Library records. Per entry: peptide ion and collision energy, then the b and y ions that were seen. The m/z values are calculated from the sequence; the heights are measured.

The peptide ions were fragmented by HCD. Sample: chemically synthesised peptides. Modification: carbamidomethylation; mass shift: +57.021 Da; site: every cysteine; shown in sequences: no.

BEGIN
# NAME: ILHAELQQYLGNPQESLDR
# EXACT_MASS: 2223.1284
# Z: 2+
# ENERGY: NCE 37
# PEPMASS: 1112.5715
ProductMz	Intensity [%]	Ion
175.119	51	y1
227.175	3	b2
290.146	7	y2
364.234	100	b3
403.230	4	y3
435.271	30	b4
490.262	30	y4
564.314	54	b5
619.305	7	y5
677.398	17	b6
747.363	2	y6
805.457	13	b7
844.416	46	y7
933.515	10	b8
958.459	10	y8
999.487	4	y17²⁺
1015.480	42	y9
1096.579	6	b9
1128.564	26	y10
1209.663	2	b10
1291.628	25	y11
1419.686	17	y12
1547.745	17	y13
1660.829	14	y14
1789.871	11	y15
1860.909	12	y16
END

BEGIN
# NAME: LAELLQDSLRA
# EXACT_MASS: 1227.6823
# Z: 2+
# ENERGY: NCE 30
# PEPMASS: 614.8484
ProductMz	Intensity [%]	Ion
185.128	71	b2
246.156	8	y2
314.171	88	b3
345.182	3	y6²⁺
359.240	7	y3
401.725	6	y7²⁺
427.255	36	b4
446.272	23	y4
458.267	2	y8²⁺
522.788	3	y9²⁺
540.339	6	b5
558.306	4	y10²⁺
561.299	45	y5
689.358	100	y6
802.442	90	y7
915.526	48	y8
983.541	3	b9
1044.568	41	y9
1115.605	17	y10
END

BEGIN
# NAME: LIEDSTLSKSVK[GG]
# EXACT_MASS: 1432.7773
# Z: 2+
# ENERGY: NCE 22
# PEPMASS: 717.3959
ProductMz	Intensity [%]	Ion
227.175	49	b2
261.156	100	y1
356.218	20	b3
360.224	12	y2
447.256	12	y3
471.245	19	b4
604.312	52	y10²⁺
659.325	19	b6
660.854	27	y11²⁺
662.383	47	y5
775.467	46	y6
876.515	21	y7
963.547	33	y8
1074.568	12	b10
1078.574	47	y9
1173.636	57	b11
1207.616	56	y10
END

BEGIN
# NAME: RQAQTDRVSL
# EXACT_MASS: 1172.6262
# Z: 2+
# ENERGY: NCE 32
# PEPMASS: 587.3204
ProductMz	Intensity [%]	Ion
132.102	9	y1
219.134	37	y2
285.167	8	b2
356.204	10	b3
428.723	73	b7²⁺
474.303	91	y4
478.257	14	b8²⁺
484.263	19	b4
509.270	3	y9²⁺
521.773	32	b9²⁺
585.310	18	b5
589.330	5	y5
690.378	5	y6
700.337	100	b6
818.437	9	y7
889.474	40	y8
1017.532	41	y9
END

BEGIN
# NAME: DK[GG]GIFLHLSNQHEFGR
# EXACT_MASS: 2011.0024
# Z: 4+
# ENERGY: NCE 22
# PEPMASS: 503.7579
ProductMz	Intensity [%]	Ion
323.159	1	y5²⁺
358.172	9	b2
379.209	6	y3
408.867	8	y10³⁺
444.210	1	y7²⁺
446.562	3	y11³⁺
463.248	9	b7²⁺
487.726	10	y8²⁺
495.585	13	y12³⁺
502.260	6	b12³⁺
508.251	9	y4
519.790	3	b8²⁺
528.278	3	b4
533.279	5	y13³⁺
544.268	16	y9²⁺
545.274	9	b13³⁺
552.286	100	y14³⁺
612.797	12	y10²⁺
632.999	3	y15³⁺
645.310	1	y5
675.346	4	b5
684.357	3	b11²⁺
742.873	4	y12²⁺
788.430	4	b6
827.926	2	y14²⁺
END

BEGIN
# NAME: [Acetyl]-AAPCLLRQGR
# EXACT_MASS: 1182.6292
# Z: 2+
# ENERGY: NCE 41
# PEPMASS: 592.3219
ProductMz	Intensity [%]	Ion
175.119	48	y1
185.092	21	b2
232.140	18	y2
282.145	6	b3
315.196	5	y5²⁺
360.199	37	y3
371.738	12	y6²⁺
442.175	3	b4
451.753	5	y7²⁺
500.279	100	y8²⁺
516.300	4	y4
535.798	29	y9²⁺
555.260	3	b5
629.384	6	y5
742.468	4	y6
824.445	7	b7
902.499	5	y7
952.503	2	b8
999.552	9	y8
1009.525	6	b9
END

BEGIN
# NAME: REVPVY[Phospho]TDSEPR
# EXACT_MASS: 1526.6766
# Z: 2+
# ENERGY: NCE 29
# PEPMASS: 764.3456
ProductMz	Intensity [%]	Ion
175.119	11	y1
272.172	100	y2
286.151	19	b2
385.219	71	b3
488.246	72	y4
572.240	3	y9²⁺
704.321	4	y6
1040.445	66	b8
1143.472	88	y9
1242.540	16	y10
1256.520	66	b10
1353.572	4	b11
1371.583	3	y11
END

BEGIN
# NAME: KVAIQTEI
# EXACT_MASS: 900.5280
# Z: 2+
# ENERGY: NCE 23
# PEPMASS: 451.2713
ProductMz	Intensity [%]	Ion
132.102	100	y1
228.171	8	b2
261.145	12	y2
270.679	11	b5²⁺
299.208	14	b3
321.203	13	b6²⁺
362.192	24	y3
385.724	10	b7²⁺
412.292	38	b4
490.251	16	y4
540.350	39	b5
603.335	3	y5
641.398	39	b6
770.441	98	b7
END

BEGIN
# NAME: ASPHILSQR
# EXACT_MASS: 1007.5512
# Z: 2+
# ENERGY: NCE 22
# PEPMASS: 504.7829
ProductMz	Intensity [%]	Ion
159.076	2	b2
377.222	5	y6²⁺
390.210	5	y3
393.188	4	b4
425.748	100	y7²⁺
469.264	7	y8²⁺
503.294	10	y4
506.272	6	b5
616.378	10	y5
619.356	2	b6
753.437	5	y6
850.489	5	y7
END

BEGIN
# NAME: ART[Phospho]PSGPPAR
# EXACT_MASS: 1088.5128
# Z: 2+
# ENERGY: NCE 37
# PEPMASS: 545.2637
ProductMz	Intensity [%]	Ion
175.119	31	y1
228.146	10	b2
246.156	4	y2
341.188	5	y7²⁺
409.160	23	b3
440.262	10	y4
497.283	12	y5
509.745	2	y9²⁺
584.315	8	y6
650.266	5	b6
681.368	100	y7
END

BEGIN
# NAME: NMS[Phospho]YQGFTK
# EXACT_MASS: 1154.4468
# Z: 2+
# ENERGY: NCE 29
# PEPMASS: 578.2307
ProductMz	Intensity [%]	Ion
147.113	98	y1
246.091	64	b2
248.160	91	y2
395.229	17	y3
413.089	12	b3
452.250	83	y4
521.209	22	y8²⁺
580.309	49	y5
743.372	99	y6
910.371	100	y7
END

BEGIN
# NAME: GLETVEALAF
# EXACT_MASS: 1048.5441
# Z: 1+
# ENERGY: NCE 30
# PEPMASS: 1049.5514
ProductMz	Intensity [%]	Ion
166.086	8	y1
171.113	44	b2
237.123	18	y2
300.155	99	b3
401.203	100	b4
500.271	26	b5
629.314	21	b6
700.351	89	b7
813.435	30	b8
END

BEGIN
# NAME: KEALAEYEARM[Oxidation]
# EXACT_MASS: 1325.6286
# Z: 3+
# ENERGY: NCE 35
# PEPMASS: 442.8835
ProductMz	Intensity [%]	Ion
166.053	10	y1
197.099	1	y3²⁺
257.155	1	b5²⁺
258.145	20	b2
322.154	16	y2
343.152	12	y5²⁺
393.191	98	y3
442.266	50	b4
513.303	56	b5
522.234	100	y4
642.346	50	b6
685.297	44	y5
805.409	6	b7
814.340	6	y6
END

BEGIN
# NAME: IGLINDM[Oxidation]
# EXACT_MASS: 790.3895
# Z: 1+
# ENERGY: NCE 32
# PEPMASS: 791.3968
ProductMz	Intensity [%]	Ion
166.053	47	y1
171.113	19	b2
281.080	57	y2
284.197	100	b3
395.123	66	y3
397.281	9	b4
508.207	17	y4
511.324	5	b5
621.291	3	y5
626.351	8	b6
678.313	3	y6
END